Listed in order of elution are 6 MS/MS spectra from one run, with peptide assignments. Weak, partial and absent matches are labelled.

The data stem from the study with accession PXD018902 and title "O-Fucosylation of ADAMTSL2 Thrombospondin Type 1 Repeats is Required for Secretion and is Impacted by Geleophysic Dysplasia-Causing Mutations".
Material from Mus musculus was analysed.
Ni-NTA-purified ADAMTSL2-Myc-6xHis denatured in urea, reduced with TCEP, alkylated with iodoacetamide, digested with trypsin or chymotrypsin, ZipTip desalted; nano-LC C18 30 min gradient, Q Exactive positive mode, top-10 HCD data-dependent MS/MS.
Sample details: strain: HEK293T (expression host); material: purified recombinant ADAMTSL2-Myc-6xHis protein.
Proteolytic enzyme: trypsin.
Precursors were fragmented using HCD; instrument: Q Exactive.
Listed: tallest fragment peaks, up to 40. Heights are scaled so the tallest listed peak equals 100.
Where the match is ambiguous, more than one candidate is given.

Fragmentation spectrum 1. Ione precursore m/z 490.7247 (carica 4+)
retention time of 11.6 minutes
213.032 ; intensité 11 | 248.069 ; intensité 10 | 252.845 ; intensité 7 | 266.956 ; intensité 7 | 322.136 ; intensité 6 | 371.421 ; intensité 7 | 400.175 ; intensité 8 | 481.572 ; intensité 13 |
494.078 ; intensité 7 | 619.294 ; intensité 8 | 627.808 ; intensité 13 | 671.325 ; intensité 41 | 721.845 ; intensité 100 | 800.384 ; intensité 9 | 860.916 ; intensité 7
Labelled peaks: 627.81 [y9++], 671.33 [y10++], 721.85 [y11++], 481.57 [y11+++], 248.07 [b2], 619.29 [y9-NH3++]
Hits:
#1 SC(cam)GGGVTSQERHC(cam)LQQR: 90%
Modified residues: carbamidomethylation on C2 and carbamidomethylation on C13
Explained intensity: 73%
Backbone bonds with an ion: 4 of 16

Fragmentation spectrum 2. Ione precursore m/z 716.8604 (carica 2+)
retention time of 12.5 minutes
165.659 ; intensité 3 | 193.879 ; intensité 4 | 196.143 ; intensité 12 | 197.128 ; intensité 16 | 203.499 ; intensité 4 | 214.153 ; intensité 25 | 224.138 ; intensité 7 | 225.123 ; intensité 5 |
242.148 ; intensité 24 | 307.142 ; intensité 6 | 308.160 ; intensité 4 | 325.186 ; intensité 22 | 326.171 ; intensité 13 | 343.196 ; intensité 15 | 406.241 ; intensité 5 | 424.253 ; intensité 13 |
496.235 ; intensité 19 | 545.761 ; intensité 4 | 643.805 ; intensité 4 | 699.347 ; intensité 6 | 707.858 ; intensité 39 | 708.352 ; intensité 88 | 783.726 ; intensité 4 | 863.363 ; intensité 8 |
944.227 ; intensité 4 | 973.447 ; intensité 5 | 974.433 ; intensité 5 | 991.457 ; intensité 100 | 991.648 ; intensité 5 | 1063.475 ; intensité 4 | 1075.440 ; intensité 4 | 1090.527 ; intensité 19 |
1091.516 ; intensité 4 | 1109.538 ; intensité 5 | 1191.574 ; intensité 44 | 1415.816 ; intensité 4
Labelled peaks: 307.14 [y2], 991.46 [y9], 496.24 [y9++], 1090.53 [y10], 545.76 [y10++], 1191.57 [y11], 242.15 [b2], 343.20 [b3], 643.81 [b12++], 973.45 [y9-H2O], 974.43 [y9-NH3], 224.14 [b2-H2O], 225.12 [b2-NH3], 325.19 [b3-H2O], 326.17 [b3-NH3], 424.25 [b4-H2O], 214.15 [a2], 707.86 [precursor-H2O++], 708.35 [precursor-NH3++], 197.13 [int VP]
Hits:
#1 QLTVPARDGTSC(cam)K: 90%
Modified residues: carbamidomethylation on C12
Explained intensity: 86%
Backbone bonds with an ion: 5 of 12

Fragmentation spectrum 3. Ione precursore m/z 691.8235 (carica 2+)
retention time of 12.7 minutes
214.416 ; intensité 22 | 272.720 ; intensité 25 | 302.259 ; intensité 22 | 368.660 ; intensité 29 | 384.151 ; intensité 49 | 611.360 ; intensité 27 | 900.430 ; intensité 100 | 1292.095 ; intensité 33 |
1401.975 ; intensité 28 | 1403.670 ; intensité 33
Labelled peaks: 611.36 [y6], 900.43 [y8], 384.15 [b5]
Hits:
#1 (pyro)-QASGGVC(cam)EGPPRGK: 60%

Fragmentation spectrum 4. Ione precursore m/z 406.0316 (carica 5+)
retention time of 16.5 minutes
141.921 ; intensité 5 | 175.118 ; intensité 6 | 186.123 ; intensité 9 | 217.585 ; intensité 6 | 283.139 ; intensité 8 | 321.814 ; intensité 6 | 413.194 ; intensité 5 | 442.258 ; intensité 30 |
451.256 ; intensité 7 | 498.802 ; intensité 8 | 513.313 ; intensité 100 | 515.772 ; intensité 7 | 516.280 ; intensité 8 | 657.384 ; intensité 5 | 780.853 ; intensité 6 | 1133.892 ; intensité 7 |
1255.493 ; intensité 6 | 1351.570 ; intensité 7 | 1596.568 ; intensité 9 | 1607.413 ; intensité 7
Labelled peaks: 175.12 [y1], 513.31 [y4], 442.26 [y8++], 498.80 [y9++], 451.26 [b7++], 515.77 [b8++], 186.12 [int GK]
Hits:
#1 KRLVLC(cam)MELANGKPQIR: 90%
Modified residues: carbamidomethylation on C6
Explained intensity: 66%
Backbone bonds with an ion: 5 of 16

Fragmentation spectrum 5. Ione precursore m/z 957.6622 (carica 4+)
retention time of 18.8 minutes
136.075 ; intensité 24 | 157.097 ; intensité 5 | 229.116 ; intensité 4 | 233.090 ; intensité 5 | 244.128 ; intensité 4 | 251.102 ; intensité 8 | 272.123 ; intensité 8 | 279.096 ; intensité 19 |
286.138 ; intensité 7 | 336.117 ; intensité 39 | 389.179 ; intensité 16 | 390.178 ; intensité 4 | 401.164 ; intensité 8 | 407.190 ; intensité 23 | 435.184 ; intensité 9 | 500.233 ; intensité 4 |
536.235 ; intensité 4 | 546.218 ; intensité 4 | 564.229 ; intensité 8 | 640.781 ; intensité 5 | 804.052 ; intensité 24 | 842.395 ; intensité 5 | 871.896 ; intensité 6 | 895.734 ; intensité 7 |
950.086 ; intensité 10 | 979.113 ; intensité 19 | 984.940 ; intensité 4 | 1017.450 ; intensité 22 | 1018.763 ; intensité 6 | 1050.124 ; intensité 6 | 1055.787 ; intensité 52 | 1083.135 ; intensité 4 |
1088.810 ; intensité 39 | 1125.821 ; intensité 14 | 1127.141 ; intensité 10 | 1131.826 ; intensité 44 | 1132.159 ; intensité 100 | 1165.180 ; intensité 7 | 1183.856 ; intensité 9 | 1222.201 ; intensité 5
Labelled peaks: 640.78 [y10++], 871.90 [y14++], 984.94 [y16++], 804.05 [y20+++], 842.40 [y21+++], 895.73 [y22+++], 950.09 [y23+++], 979.11 [y24+++], 1017.45 [y25+++], 1055.79 [y26+++], 1088.81 [y27+++], 1131.83 [y28+++], 1183.86 [y30+++], 1222.20 [y31+++], 279.10 [b2], 336.12 [b3], 435.18 [b4], 564.23 [b5], 272.12 [y4-NH3++], 546.22 [b5-H2O], 251.10 [a2], 407.19 [a4], 536.24 [a5], 157.10 [int GV], 229.12 [int VE], 286.14 [int GVE], 401.16 [int DGVE], 136.08 [imm(Y)], 1132.16 [y28+++ M+1]
Hits:
#1 YDGVEVDDSYC(cam)DALTRPEPVHEFC(cam)AGREC(cam)QPR: 90%
Modified residues: carbamidomethylation on C11, carbamidomethylation on C24 and carbamidomethylation on C29
Explained intensity: 87%
Backbone bonds with an ion: 15 of 31

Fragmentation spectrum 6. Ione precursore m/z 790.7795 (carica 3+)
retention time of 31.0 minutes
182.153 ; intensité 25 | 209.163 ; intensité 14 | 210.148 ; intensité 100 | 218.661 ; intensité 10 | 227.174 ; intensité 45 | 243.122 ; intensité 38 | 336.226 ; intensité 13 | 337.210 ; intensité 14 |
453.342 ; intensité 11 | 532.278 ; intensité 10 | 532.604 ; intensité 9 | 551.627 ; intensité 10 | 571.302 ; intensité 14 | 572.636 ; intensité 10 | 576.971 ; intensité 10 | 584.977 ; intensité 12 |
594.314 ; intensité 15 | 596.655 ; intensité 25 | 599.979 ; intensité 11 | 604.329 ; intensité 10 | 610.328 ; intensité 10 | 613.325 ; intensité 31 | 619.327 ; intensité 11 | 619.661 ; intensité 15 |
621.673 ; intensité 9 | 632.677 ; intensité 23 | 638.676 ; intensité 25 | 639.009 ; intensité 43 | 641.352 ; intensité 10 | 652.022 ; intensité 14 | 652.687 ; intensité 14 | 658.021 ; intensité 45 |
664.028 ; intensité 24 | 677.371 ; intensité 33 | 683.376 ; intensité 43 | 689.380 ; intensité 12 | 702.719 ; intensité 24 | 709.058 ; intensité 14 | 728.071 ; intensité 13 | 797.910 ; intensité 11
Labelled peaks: no ion series assigned
Hits: no reliable match